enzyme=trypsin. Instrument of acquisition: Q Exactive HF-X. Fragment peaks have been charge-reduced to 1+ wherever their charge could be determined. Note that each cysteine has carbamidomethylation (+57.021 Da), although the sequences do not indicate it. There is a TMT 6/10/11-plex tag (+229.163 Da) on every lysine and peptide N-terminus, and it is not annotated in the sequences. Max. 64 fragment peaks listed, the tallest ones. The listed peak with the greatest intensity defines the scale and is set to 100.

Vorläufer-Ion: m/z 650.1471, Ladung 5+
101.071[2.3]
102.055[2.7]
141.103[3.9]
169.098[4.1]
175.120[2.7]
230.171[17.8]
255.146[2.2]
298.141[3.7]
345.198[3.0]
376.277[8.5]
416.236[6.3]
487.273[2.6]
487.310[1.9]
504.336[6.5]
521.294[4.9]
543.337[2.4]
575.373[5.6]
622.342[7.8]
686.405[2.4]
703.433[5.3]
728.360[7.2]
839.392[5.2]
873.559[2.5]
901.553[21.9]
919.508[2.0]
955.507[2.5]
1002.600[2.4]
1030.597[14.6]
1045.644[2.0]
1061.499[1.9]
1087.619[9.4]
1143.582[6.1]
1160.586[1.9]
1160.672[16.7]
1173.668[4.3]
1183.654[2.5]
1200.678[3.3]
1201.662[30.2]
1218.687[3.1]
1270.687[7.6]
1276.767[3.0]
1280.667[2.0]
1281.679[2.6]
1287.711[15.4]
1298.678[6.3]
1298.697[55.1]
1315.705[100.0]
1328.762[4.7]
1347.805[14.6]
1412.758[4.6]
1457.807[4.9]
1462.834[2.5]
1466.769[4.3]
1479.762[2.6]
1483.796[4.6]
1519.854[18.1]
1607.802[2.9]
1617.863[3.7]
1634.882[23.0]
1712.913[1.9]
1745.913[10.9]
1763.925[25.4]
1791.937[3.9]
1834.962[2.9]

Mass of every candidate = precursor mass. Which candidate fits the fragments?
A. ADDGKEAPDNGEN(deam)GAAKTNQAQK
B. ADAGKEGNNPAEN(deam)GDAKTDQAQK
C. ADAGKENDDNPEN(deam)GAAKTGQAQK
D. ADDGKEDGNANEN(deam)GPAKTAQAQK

B
Count the b and y ions that match: 5 for A, 21 for B, 8 for C and 5 for D.

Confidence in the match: confident
What each peak is: y1 376.28 | y2 504.34 | y3 575.37 | y4 703.43 | y6 919.51 | y7 1276.77 | y8 1347.81 | y9 1462.83 | y10 1519.85 | y11 1634.88 | y12 1763.93 | y13 1834.96 | b2 416.24 | b3 487.27 | b5 901.55 | b6 1030.60 | b7 1087.62 | b8 1201.66 | b9 1315.71 | b10 1412.76 | b11 1483.80 | y2-NH3 487.31 | y4-NH3 686.41 | y11-NH3 1617.86 | y12-H2O 1745.91 | b8-H2O 1183.65 | b9-NH3 1298.68 | b11-NH3 1466.77 | a5 873.56 | a6 1002.60 | a8 1173.67 | a9 1287.71 | PA-CO internal 141.10 | PA internal 169.10 | PAE internal 298.14 | immonium Q 101.07 | immonium E 102.06 | whole tag 230.17